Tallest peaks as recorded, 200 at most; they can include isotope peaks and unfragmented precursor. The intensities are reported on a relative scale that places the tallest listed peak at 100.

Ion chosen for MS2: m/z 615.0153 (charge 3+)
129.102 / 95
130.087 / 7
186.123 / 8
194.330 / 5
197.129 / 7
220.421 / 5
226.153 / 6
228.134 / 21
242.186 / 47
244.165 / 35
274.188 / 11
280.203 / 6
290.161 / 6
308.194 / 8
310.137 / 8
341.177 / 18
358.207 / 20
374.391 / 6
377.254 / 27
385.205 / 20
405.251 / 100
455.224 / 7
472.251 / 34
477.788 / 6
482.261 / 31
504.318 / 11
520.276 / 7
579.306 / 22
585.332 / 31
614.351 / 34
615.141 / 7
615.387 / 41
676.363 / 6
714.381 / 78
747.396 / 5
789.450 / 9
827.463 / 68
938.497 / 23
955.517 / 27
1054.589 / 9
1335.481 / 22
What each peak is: 244.165 y2 +PK | 358.207 y3 +N | 472.251 y4 +N | 585.332 y5 +I | 714.381 y6 +E | 827.463 y7 +L | 955.517 y8 +Q | 1054.589 y9 +V | 385.205 b3 +[Carbamidomethyl]-VID | 482.261 b4 +P | 579.306 b5 +P | 676.363 b6 +P | 789.450 b7 +I | 130.087 y1-NH3 | 226.153 y2-H2O | 341.177 y3-NH3 | 455.224 y4-NH3 | 938.497 y8-NH3 | 129.102 a1 | 242.186 a2 | 228.134 internal-VQ | 308.194 internal-PPI | 310.137 internal-DPP | 405.251 internal-PPPI | 504.318 internal-PPPIV
Assignment: [Carbamidomethyl]-VIDPPPIVQLEINNPK (75%)

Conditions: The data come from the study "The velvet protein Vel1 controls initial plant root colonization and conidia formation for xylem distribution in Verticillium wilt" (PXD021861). Species sampled: Verticillium dahliae JR2. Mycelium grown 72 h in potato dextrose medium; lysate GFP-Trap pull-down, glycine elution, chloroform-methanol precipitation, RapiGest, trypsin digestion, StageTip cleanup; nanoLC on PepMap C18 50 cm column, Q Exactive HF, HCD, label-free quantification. Sample conditions: strain: JR2; material: mycelium; medium: potato dextrose medium; time: 72 h growth; extract: GFP-Trap affinity pull-down. Proteins were subjected to digestion with trypsin. The instrument in this experiment was Q Exactive HF. Multiply charged fragments may be listed at their singly charged m/z, since the data were charge-deconvoluted.